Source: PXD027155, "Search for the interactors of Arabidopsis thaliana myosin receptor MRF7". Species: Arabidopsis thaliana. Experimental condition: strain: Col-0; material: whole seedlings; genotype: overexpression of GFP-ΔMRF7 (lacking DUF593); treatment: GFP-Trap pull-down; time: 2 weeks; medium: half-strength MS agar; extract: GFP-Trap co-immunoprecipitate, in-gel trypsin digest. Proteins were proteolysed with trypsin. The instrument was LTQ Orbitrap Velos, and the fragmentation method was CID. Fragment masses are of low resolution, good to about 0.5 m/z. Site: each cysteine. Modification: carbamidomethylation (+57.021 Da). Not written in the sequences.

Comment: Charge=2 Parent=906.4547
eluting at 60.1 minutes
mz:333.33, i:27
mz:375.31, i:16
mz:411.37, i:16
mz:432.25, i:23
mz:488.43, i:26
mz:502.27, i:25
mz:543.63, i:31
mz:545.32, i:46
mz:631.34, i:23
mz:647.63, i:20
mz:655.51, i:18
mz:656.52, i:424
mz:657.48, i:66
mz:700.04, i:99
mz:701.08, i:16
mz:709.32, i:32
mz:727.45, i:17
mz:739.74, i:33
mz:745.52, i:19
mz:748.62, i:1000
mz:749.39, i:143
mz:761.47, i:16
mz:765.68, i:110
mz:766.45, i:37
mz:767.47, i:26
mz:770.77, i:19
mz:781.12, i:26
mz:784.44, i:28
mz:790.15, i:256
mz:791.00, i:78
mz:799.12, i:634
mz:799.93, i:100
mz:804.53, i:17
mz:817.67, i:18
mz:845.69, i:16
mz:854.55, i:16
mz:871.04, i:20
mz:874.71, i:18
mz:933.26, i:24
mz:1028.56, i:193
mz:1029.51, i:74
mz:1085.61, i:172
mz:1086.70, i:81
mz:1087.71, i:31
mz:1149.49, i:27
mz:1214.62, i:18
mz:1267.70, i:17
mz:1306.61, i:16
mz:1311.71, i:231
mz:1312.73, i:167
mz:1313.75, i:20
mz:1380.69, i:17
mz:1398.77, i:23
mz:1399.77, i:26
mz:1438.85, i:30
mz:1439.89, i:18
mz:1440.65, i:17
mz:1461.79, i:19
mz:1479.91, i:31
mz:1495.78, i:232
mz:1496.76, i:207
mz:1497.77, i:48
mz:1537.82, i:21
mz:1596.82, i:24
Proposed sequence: unassigned